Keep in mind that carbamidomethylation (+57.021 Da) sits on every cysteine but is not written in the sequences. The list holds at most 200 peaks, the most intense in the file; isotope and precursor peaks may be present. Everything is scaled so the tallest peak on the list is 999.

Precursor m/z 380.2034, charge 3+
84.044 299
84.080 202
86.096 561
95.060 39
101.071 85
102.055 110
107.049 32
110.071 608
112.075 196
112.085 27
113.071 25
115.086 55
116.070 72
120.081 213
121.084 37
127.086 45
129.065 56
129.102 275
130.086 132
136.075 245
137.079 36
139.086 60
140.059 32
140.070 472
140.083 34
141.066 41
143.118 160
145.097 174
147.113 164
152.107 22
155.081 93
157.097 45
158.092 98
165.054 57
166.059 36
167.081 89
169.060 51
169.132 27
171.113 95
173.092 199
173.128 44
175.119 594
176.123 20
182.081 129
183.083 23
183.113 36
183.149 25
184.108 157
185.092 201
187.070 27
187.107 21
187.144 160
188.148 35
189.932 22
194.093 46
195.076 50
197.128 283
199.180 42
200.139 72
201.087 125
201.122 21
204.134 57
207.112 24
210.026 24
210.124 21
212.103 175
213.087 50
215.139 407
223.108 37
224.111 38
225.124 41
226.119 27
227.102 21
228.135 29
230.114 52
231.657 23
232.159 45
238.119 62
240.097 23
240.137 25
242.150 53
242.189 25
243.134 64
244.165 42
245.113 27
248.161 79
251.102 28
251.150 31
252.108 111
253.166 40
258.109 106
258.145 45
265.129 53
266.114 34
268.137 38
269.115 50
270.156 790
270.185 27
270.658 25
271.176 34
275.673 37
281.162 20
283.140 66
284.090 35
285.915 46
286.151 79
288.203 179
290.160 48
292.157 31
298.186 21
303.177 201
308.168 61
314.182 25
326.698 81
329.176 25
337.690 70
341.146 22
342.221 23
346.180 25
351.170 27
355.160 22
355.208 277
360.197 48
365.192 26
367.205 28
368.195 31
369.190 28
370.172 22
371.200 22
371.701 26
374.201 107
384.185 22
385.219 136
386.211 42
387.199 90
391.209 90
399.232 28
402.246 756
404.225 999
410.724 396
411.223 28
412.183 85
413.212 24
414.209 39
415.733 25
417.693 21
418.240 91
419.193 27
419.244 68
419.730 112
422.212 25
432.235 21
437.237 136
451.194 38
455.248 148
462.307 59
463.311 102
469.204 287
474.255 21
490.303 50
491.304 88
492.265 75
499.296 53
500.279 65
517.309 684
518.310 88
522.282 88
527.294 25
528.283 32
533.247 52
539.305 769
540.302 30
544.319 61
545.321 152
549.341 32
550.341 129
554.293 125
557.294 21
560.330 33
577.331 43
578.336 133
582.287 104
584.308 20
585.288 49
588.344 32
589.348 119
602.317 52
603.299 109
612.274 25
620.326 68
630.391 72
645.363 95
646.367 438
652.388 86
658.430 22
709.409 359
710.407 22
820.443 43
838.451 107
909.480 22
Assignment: QTAEGLHNLR (confidence 99%)
Elemental formula: C47H79N17O16 | Bonds covered: 8 of 9 | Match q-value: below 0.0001 | Order taken from the database: Q1-T2
Peak annotations: {"84.04": "imm E-H2O", "86.10": "imm L/I", "101.07": "a1", "102.06": "imm E", "110.07": "imm H", "112.09": "imm R-NH3", "143.12": "GL-CO internal", "145.10": "TA-CO internal", "155.08": "TA-H2O internal", "158.09": "y1-NH3", "169.06": "EG-H2O internal", "171.11": "GL internal", "173.09": "TA internal", "175.12": "y1", "176.12": "y1 iso1", "187.07": "EG internal", "200.14": "NL-CO internal", "201.09": "AE internal", "212.10": "b2-H2O", "213.09": "b2-NH3", "228.14": "NL internal", "230.11": "b2", "240.10": "AEG-H2O internal", "251.15": "LH internal", "252.11": "HN internal", "258.11": "AEG internal", "270.16": "y4++", "270.66": "y4++ iso1", "271.18": "y2-NH3", "283.14": "b3-H2O", "288.20": "y2", "326.70": "y5++", "355.21": "y6++", "365.19": "LHN internal", "374.20": "parent-H2O+++", "385.22": "y3-NH3", "402.25": "y3", "410.72": "y7-H2O++", "411.22": "y7-H2O++ iso1", "412.18": "b4-H2O", "417.69": "b8-NH3++", "419.73": "y7++", "422.21": "GLHN internal", "455.25": "y8++", "469.20": "b5-H2O", "522.28": "y4-NH3", "539.31": "y4", "582.29": "b6-H2O", "652.39": "y5", "709.41": "y6", "710.41": "y6 iso1", "820.44": "y7-H2O", "838.45": "y7"}

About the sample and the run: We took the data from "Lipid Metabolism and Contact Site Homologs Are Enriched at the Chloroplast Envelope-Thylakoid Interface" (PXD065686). Organism: Lathyrus oleraceus. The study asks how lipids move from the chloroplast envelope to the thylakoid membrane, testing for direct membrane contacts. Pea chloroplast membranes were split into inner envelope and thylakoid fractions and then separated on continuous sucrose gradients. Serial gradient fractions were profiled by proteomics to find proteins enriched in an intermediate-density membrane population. Sample conditions: material: chloroplast membrane fraction; extract: sucrose gradient membrane fraction, in-gel tryptic digest. enzyme=trypsin. Measured on Orbitrap Eclipse.